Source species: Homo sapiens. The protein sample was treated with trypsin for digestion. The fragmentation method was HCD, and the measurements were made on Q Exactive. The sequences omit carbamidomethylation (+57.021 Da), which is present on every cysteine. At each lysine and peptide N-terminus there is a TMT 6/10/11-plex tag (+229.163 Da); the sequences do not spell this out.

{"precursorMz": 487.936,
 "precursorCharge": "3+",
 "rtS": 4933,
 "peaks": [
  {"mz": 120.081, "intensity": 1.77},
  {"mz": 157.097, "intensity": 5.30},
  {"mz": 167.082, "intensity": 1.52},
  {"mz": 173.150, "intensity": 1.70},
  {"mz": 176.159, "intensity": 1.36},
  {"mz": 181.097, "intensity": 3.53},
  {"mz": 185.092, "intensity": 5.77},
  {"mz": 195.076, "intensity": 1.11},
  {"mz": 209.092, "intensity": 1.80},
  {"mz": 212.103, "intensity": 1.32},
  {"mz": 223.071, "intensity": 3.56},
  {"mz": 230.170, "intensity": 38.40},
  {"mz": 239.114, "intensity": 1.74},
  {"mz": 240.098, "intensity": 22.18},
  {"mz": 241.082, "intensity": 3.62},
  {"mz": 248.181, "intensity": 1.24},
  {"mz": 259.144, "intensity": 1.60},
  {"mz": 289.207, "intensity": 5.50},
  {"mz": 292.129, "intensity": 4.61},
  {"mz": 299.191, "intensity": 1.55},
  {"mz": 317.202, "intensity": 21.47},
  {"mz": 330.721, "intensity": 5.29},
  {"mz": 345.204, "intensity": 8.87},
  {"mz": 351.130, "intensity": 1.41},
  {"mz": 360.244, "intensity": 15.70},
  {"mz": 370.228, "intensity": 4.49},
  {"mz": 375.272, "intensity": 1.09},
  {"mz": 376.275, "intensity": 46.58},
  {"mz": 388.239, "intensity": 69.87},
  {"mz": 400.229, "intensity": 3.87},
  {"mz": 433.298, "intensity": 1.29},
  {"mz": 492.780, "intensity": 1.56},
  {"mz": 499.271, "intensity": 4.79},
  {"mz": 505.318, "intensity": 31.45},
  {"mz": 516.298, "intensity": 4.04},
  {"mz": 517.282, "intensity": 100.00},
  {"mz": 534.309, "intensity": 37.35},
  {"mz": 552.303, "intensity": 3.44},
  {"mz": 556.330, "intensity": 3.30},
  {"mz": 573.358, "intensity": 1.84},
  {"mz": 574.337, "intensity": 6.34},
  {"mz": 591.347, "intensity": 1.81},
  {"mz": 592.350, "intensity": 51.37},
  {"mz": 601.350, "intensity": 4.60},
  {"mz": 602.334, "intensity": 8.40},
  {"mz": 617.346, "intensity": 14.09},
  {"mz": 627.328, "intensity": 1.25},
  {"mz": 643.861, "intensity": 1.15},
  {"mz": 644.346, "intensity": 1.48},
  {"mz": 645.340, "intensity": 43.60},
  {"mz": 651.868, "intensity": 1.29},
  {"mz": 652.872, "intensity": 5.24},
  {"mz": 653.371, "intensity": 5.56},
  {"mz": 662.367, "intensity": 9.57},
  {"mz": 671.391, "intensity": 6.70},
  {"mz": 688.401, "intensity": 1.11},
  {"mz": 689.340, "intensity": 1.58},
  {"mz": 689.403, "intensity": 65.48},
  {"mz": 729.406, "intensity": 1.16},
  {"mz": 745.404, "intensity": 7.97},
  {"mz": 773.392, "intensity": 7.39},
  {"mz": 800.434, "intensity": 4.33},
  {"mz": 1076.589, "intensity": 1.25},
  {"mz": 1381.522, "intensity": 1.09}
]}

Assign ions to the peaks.
376.28 = y1 | 505.32 = y2 | 592.35 = y3 | 689.40 = y4 | 345.20 = y4^2 | 317.20 = b1 | 388.24 = b2 | 517.28 = b3 | 645.34 = b4 | 773.39 = b5 | 574.34 = y3-H2O | 671.39 = y4-H2O | 800.43 = y5-NH3 | 400.23 = y5-H2O^2 | 370.23 = b2-H2O | 499.27 = b3-H2O | 627.33 = b4-H2O | 289.21 = a1 | 360.24 = a2 | 617.35 = a4 | 745.40 = a5 | 157.10 = PS-CO internal | 167.08 = PS-H2O internal | 185.09 = PS internal | 230.17 = cleaved tag

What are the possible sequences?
{"SAEQQPSEK": "99%"}

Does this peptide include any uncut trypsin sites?
None.

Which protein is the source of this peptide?
Calpastatin (CAST, P20810), residues 87 to 95.

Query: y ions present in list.
y1, y2, y3 and y4.